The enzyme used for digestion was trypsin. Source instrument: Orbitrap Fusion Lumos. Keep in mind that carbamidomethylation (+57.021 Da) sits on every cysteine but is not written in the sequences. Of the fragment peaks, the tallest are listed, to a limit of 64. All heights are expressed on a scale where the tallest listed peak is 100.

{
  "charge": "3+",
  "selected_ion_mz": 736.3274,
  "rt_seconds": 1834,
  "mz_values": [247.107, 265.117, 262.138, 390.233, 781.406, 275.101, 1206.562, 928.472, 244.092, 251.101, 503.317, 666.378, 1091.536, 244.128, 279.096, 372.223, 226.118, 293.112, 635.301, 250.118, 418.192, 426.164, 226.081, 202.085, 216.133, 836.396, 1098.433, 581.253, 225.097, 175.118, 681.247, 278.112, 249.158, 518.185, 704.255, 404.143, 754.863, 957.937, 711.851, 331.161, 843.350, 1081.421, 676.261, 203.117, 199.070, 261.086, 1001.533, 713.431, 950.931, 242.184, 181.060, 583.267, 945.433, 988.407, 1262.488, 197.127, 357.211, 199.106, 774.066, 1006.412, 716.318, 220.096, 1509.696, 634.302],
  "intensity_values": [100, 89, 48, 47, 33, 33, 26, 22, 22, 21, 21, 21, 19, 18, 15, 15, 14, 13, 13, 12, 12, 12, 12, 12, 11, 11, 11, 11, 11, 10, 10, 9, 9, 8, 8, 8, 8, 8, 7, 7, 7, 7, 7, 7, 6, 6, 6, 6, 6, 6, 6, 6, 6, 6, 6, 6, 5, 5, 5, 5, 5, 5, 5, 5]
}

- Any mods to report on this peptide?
  No modifications to list.

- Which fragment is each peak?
  262.14 y2 +DK; 390.23 y3 +K; 503.32 y4 +I; 666.38 y5 +Y; 781.41 y6 +D; 928.47 y7 +F; 1091.54 y8 +Y; 1206.56 y9 +D; 754.86 y12^2 +SSK; 836.40 y13^2 +Y; 957.94 y15^2 +EN; 293.11 b2 +EY; 244.13 y2-H2O; 372.22 y3-H2O; 275.10 b2-H2O; 404.14 b3-H2O; 518.19 b4-H2O; 681.25 b5-H2O; 1098.43 b9-H2O; 1262.49 b10-NH3; 265.12 a2; 216.13 internal-SK; 226.08 internal-EN-H2O; 242.18 internal-IK; 244.09 internal-EN; 250.12 internal-NY-CO; 251.10 internal-YS; 278.11 internal-NY; 279.10 internal-DY; 331.16 internal-SKD; 357.21 internal-IKD; 418.19 internal-SSKD; 426.16 internal-DYF

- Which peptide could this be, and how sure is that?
  EYENYSSKDYFDYIKDK
How sure: near certain

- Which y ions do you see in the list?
  y2, y3, y4, y5, y6, y7, y8, y9, y12, y13 and y15.

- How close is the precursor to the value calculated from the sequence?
  The m/z calculates to 736.3320, so the error is -6.3 ppm.

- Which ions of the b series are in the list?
  b2.

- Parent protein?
  Molecular chaperone HSP90 family-like protein (Fjoh_2572, A5FGS4), residues 462 to 478.